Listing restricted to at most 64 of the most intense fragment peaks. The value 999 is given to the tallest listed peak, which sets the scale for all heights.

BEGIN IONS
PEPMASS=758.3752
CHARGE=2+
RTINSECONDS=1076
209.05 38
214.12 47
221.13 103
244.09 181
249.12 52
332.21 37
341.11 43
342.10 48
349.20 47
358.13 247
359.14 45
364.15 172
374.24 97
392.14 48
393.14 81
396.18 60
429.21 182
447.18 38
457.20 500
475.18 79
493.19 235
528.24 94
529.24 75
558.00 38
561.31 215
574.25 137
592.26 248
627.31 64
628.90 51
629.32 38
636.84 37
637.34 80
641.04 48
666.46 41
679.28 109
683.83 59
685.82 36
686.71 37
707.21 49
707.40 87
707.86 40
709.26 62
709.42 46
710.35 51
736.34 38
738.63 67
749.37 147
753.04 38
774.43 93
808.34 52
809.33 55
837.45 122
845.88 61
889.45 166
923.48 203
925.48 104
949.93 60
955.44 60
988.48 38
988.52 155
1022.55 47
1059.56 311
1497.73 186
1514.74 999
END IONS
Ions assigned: 457.20 = b4; 1059.56 = y9; 358.13 = b3; 561.31 = y4; 429.21 = a4; 244.09 = b2; 889.45 = y7; 988.52 = y8; 749.37 = prec-H2O++; 528.24 = b5; 774.43 = y6; 627.31 = b6; 955.44 = b9; 341.11 = b3-NH3; 636.84 = y11++
Peptide: NENVAVDNVSLWR
Confidence: probable, 90%
Other contenders: nothing close
Modified residues: none; Molecular formula: C65H102N20O22; Theoretical neutral mass: 1514.7478 Da; Bonds covered: 7 of 12; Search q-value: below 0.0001; Observed mass: 1514.736 Da; Residues the ladder does not order: N1-E2, N8-V9, S10-R13

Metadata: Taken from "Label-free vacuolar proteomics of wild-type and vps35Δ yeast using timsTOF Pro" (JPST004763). The sample derives from Saccharomyces cerevisiae. Sample conditions: strain: BY4741; material: isolated vacuoles; genotype: vps35 deletion; time: stationary phase. Digestion: trypsin. Mass spectrometer used: timsTOF Pro.